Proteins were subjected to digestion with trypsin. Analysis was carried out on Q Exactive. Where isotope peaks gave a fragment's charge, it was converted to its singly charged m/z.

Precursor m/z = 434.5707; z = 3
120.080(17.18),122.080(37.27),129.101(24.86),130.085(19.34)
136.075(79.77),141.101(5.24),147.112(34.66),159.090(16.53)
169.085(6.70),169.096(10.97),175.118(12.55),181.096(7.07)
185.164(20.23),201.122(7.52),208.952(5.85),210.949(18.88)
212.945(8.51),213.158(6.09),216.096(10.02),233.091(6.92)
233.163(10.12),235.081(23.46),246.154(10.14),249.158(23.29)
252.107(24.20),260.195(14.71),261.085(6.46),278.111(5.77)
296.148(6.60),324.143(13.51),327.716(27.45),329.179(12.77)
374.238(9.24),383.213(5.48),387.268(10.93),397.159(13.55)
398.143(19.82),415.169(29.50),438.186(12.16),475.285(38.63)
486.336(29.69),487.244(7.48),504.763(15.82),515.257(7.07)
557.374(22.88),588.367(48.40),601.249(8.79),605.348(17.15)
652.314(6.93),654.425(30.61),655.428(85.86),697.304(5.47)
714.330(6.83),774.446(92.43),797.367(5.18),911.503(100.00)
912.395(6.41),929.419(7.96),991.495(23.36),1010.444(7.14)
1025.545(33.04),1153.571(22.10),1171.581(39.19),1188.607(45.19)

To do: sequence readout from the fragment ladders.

Precursor record: m/z 434.5707 | charge 3+ | neutral mass 1300.690 Da.

Take water plus a proton (19.018) as the start and read the y series from the C-terminus:
y1 147.112: +128.094 = K
y2 260.195: +113.083 = L/I
y3 374.238: +114.043 = N
y4 475.285: +101.047 = T
y5 588.367: +113.082 = L/I
y6 774.446: +186.079 = W
y7 911.503: +137.057 = H
y8 1025.545: +114.042 = N
y9 1188.607: +163.062 = Y
Last y -> MH+ (whole peptide): 113.09 = L/I

The peptide matched here is IYNHWLTNIK; its mass is calculated as 1300.693 Da. Telling L from I takes more than these masses.

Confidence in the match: firm, 99%
Ion assignments: y(1)-H2O 129.101; y(1)-NH3 130.085; immonium Y 136.075; y(1) 147.112; immonium W 159.090; int TN 216.096; a(2) 249.158; int NH 252.107; y(2) 260.195; int YN 278.111; int HW-CO 296.148; int HW 324.143; int LTN 329.179; y(3) 374.238; int YNH 415.169; int NHW 438.186; y(4) 475.285; y(8)-NH3++ 504.763; int WLTN 515.257; y(5) 588.367; int YNHW 601.249; b(5)-NH3 697.304; b(5) 714.330; y(6) 774.446; y(7) 911.503; y(8) 1025.545; y(9)-NH3 1171.581; y(9) 1188.607